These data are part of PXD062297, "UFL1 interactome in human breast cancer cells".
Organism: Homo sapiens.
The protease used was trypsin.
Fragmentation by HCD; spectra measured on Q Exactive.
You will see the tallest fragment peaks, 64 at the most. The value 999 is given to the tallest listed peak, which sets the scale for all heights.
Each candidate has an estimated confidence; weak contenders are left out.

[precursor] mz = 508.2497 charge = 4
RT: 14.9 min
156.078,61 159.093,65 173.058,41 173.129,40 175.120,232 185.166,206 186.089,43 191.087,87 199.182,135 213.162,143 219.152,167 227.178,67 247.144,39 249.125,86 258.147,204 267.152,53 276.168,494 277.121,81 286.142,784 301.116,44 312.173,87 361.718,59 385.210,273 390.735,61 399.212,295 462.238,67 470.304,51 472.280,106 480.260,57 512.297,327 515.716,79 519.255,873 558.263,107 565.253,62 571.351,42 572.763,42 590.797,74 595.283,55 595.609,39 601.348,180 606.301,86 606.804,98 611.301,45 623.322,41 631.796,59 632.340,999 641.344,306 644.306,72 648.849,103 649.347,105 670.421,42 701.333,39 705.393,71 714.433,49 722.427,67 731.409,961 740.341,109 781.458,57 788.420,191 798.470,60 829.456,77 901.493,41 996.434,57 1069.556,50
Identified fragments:
y1 +R 175.120
y3 +SH 399.212
y4 +L 512.297
y5 +E 641.344
y6 +F 788.420
y7 +L 901.493
y14^3 595.283
y15^3 +F 644.306
b2 +VF 247.144
b9^2 565.253
y5-H2O 623.322
y5-H2O^2 312.173
a2 219.152
Match: VFDEHKEEDLFELSHR
ID confidence: 99%
Formula: C90H132N24O30
Calculated monoisotopic mass: 2028.9541 Da
Precursor mass error: +7.7 ppm
Explained intensity: 20%
Bond coverage: 8 of 15
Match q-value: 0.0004
Source protein: Protein diaphanous homolog 3 (DIAPH3, Q9NSV4)
Location: 391-406
Taxon: Homo sapiens